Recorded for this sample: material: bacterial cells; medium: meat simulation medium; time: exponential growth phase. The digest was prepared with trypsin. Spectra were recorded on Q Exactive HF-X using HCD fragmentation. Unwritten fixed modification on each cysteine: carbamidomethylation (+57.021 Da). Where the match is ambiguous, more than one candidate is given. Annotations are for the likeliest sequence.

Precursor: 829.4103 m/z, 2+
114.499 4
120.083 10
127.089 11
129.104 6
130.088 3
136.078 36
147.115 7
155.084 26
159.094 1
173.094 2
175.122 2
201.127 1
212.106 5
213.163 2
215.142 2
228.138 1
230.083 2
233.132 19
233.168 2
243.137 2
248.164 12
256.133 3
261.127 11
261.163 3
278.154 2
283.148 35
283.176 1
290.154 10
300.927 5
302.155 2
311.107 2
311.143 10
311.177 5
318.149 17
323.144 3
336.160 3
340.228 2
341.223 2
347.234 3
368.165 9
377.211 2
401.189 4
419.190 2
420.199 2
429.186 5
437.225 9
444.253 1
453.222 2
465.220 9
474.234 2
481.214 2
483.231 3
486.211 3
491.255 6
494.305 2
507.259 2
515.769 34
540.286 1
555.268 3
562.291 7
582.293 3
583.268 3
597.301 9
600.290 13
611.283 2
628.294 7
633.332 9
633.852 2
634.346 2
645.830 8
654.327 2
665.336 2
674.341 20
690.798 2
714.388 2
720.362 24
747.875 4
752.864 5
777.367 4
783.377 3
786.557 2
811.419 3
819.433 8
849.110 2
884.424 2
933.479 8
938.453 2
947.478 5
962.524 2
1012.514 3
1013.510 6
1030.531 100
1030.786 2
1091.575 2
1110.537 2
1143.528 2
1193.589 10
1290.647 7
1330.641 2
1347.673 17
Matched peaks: 120.083 (imm(F)); 127.089 (internal GP-CO); 129.104 (y1-H2O+); 130.088 (y1-NH3+); 136.078 (imm(Y)); 147.115 (y1+); 155.084 (internal GP); 212.106 (internal PN); 233.132 (internal PY-CO); 248.164 (y2+); 261.127 (internal PY); 283.148 (a2+); 302.155 (internal FGP); 311.143 (b2+); 311.177 (internal PNV); 318.149 (internal GPY); 368.165 (b3+); 377.211 (y3+); 437.225 (a4+); 465.220 (b4+); 491.255 (y4+); 507.259 (y10-NH3++); 515.769 (y10++); 540.286 (internal PNVSAA); 562.291 (y5+); 597.301 (y11++); 633.332 (y6+); 645.830 (y12++); 665.336 (y13-H2O++); 674.341 (y13++); 720.362 (y7+); 747.875 (y14++); 819.433 (y8+); 933.479 (y9+); 938.453 (b8+); 1012.514 (y10-H2O+); 1013.510 (y10-NH3+); 1030.531 (y10+); 1193.589 (y11+); 1290.647 (y12+); 1330.641 (y13-NH3+); 1347.673 (y13+)
Interpretation: YFGPYPNVSAANETK, probability 0.99
Formula: C76H108N18O24
Precursor mass error: +16.7 ppm
Bonds covered: 14 of 14
Observed mass: 1656.806 Da